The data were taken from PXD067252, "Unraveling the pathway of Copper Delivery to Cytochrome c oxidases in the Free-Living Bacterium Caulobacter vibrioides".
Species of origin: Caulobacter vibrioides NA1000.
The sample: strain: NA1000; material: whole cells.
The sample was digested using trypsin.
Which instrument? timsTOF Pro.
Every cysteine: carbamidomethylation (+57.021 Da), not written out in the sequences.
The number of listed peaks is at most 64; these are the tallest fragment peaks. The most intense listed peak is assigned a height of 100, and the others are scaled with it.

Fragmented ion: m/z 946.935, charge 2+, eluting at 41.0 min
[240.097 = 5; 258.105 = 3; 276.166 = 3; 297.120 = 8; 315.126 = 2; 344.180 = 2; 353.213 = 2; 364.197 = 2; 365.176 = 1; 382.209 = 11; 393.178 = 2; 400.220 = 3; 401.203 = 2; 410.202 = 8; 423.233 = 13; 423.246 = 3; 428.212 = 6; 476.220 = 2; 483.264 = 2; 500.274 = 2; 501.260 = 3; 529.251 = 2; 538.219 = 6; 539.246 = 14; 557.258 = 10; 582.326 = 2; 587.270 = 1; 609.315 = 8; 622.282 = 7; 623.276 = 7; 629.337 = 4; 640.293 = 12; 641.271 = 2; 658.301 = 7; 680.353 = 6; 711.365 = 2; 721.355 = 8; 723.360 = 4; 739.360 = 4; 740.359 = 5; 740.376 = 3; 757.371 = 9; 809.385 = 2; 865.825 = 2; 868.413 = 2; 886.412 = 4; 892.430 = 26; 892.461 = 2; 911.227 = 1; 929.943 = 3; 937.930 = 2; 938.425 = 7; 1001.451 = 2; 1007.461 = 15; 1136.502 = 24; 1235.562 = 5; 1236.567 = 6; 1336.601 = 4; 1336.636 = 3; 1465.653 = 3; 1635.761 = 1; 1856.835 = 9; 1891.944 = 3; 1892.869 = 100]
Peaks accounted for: 276.166 y2 +TR; 423.233 y3 +F; 609.315 y4 +W; 680.353 y5 +A; 892.430 y7 +PD; 1007.461 y8 +D; 1136.502 y9 +E; 1235.562 y10 +V; 1336.601 y11 +T; 1465.653 y12 +E; 1635.761 y14 +GL; 258.105 b2 +EQ; 315.126 b3 +G; 428.212 b4 +L; 557.258 b5 +E; 658.301 b6 +T; 757.371 b7 +V; 886.412 b8 +E; 1001.451 b9 +D; 809.385 y14-H2O^2; 240.097 b2-H2O; 297.120 b3-H2O; 410.202 b4-H2O; 539.246 b5-H2O; 640.293 b6-H2O; 641.271 b6-NH3; 739.360 b7-H2O; 740.359 b7-NH3; 868.413 b8-H2O; 400.220 a4; 937.930 precursor-H2O^2; 938.425 precursor-NH3^2; 1892.869 precursor; 344.180 internal LET; 401.203 internal GLET; 1236.567 y10 M+1
Proposed peptide: EQGLETVEDPDAWFTR (confidence 99%)
Formula: C83H121N21O30
Calculated monoisotopic mass: 1891.8588 Da
Explained intensity: 78%
Backbone bonds with an ion: 12 of 15
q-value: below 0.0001
Organism: Caulobacter vibrioides
Neutral mass: 1891.855 Da
Order taken from the database: E1-Q2, P10-D11, T15-R16